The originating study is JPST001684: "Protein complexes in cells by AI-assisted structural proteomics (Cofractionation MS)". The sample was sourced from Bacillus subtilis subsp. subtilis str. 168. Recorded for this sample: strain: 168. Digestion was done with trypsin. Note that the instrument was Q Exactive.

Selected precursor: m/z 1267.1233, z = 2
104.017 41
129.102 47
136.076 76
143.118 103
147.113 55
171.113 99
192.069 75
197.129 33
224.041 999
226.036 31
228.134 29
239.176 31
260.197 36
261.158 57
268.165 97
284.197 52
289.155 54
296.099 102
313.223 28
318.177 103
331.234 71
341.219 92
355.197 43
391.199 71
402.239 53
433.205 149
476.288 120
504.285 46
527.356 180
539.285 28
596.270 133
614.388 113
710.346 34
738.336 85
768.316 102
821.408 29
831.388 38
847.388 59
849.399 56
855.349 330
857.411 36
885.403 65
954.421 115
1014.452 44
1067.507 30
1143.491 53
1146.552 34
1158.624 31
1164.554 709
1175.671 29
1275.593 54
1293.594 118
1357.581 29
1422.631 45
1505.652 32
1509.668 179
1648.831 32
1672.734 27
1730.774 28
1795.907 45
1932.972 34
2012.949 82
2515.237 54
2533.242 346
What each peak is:
* 147.113 = y1 +K
* 260.197 = y2 +L
* 331.234 = y3 +A
* 527.356 = y5 +PV
* 614.388 = y6 +S
* 1175.671 = y11
* 1648.831 = y16
* 1795.907 = y17 +F
* 1932.972 = y18 +H
* 228.134 = b3 +VGA
* 738.336 = b7
* 885.403 = b8 +F
* 1014.452 = b9 +E
* 1143.491 = b10 +E
* 1505.652 = b14
* 313.223 = y3-H2O
* 129.102 = a2
* 710.346 = a7
* 857.411 = a8
* 2533.242 = precursor
Sequences that fit:
1. VGAQNMHFEESGAFTGE(me)ISPVALK 0.85
Modifications: methylation on E17
Chemical formula: C112H173N29O36S
Precursor mass error: +0.1 ppm
Share of listed intensity explained: 22%
Source protein: Triosephosphate isomerase (tpiA, P27876)
Protein positions: 61-84
Residues whose order the peaks leave open: V1-A3, Q4-M6, S11-A13, T15-I18, P20-V21